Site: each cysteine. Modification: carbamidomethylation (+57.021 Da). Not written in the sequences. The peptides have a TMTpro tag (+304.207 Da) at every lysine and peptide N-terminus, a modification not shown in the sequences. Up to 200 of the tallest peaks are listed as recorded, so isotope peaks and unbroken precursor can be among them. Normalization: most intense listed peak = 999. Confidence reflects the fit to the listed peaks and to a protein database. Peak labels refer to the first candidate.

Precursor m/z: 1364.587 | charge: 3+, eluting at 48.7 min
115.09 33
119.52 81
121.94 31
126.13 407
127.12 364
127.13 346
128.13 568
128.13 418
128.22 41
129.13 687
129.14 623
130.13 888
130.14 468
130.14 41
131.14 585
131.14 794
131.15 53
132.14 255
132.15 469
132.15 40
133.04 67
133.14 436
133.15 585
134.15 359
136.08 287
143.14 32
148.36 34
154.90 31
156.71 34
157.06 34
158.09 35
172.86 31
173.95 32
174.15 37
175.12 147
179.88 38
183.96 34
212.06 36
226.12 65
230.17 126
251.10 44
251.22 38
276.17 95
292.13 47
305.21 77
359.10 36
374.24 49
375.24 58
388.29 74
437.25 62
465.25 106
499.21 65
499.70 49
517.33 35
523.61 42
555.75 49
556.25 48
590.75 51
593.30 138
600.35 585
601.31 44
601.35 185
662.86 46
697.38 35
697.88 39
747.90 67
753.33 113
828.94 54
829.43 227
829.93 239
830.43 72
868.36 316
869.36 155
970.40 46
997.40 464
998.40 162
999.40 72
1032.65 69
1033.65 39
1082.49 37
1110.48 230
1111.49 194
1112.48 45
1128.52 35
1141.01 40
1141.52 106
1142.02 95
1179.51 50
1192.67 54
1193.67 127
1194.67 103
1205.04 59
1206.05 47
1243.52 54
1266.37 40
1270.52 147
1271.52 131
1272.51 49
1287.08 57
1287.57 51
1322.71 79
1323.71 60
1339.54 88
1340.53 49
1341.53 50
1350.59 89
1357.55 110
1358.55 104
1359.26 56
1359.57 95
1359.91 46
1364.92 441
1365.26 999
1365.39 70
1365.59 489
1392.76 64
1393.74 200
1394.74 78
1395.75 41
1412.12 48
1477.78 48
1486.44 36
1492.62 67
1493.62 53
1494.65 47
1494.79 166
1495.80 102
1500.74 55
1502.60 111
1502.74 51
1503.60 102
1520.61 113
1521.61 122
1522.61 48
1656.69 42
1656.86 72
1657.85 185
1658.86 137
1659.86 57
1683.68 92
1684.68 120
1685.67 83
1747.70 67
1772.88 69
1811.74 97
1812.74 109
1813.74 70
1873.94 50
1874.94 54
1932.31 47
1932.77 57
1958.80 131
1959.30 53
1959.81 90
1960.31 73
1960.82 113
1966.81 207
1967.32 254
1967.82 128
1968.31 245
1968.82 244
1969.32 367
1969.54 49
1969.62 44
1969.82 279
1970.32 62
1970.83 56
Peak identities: none made
Possible sequences: unassigned
Neutral mass: 4090.739 Da

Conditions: The sample derives from Homo sapiens. Cleaved with trypsin. Instrument and fragmentation method: Orbitrap Ascend, HCD.